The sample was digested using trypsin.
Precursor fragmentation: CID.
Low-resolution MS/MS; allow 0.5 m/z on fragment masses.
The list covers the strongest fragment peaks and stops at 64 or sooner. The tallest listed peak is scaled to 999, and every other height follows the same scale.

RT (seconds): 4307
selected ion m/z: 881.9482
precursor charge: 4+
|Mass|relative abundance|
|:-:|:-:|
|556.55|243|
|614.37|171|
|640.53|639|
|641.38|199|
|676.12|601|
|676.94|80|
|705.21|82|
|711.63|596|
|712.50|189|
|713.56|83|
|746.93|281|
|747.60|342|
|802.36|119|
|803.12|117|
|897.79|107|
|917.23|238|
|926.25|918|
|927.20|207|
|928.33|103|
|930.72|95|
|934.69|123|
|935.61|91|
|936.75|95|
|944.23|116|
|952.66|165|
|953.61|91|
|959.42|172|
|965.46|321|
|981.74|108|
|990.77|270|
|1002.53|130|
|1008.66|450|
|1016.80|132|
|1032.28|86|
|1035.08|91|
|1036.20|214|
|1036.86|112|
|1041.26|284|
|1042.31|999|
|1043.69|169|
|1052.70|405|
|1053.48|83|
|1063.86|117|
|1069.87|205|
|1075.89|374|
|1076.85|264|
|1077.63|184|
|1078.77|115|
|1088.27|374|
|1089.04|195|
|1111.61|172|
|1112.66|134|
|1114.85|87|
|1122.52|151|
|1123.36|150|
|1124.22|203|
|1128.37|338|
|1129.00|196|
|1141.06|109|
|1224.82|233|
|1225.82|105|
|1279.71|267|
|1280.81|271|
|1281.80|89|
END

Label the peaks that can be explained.
y5 at 614.37 | y10 at 1111.61 | y10^2 at 556.55 | y12 +PA at 1279.71 | y12^2 at 640.53 | y13^2 +A at 676.12 | y14^2 +A at 711.63 | y18^2 at 897.79 | y19^2 +G at 926.25 | y20^2 +E at 990.77 | y21^2 +T at 1041.26 | y26^2 at 1224.82 | y30^3 at 965.46 | y32^3 +TE at 1042.31 | y33^3 +T at 1075.89 | y35^3 +GT at 1128.37 | b21^2 at 952.66 | b23^2 +EA at 1052.70 | b24^2 +A at 1088.27 | b20^2 or y19-H2O^2 at 917.23 | y10 iso1 at 1112.66

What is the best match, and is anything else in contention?
- AAGTTTESETKPAGAATEGTAEAAAPAPEATVTPIRK (99%)

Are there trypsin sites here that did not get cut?
n = 1; after R36.